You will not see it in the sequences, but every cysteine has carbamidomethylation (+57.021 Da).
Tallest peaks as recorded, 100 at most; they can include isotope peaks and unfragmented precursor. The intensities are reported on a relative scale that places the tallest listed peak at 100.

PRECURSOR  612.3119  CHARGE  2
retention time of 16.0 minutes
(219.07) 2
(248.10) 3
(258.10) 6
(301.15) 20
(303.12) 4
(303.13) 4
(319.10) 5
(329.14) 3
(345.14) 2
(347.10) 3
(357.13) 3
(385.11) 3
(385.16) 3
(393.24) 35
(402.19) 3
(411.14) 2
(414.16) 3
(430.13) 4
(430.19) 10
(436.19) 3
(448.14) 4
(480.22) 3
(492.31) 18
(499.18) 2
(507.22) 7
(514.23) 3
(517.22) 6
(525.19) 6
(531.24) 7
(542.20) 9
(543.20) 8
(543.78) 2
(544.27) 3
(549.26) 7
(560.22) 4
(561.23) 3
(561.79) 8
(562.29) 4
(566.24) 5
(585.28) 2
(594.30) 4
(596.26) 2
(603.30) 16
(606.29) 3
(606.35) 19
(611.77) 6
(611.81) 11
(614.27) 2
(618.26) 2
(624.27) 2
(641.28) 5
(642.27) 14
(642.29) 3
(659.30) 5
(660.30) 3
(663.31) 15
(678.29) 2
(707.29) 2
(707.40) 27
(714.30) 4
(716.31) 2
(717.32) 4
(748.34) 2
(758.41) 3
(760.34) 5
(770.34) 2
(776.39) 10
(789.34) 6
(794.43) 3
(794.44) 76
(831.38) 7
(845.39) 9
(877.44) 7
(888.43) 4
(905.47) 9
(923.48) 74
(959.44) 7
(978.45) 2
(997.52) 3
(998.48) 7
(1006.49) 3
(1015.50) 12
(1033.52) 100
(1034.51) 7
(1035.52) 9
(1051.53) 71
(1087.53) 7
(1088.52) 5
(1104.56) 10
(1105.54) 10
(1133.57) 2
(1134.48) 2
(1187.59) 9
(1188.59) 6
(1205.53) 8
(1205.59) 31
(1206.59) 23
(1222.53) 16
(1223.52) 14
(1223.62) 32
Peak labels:
y3 +FVK	393.24
y4 +V	492.31
y5 +N	606.35
y6 +T	707.40
y7 +S	794.44
y8 +E	923.48
y9 +Q	1051.53
y10++ +A	561.79
b3 +TAQ	301.15
b4 +E	430.19
b5 +S	517.22
b6 +T	618.26
b8 +NV	831.38
b9 +F	978.45
y8-H2O	905.47
y9-H2O	1033.52
y10-H2O	1104.56
y10-NH3	1105.54
b7-H2O	714.30
prec-H2O++	603.30
prec	1223.62
int STN	303.12
int AQE	329.14
int QES	345.14
y10++ isotope	562.29
y9-H2O isotope	1034.51
Best match: TAQESTNVFVK (0.99)
Elemental formula: C53H86N14O19
Share of listed intensity explained: 58%
Bonds covered: 9 of 10
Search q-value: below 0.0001
Neutral mass: 1222.609 Da

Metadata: The enzyme used for digestion was trypsin.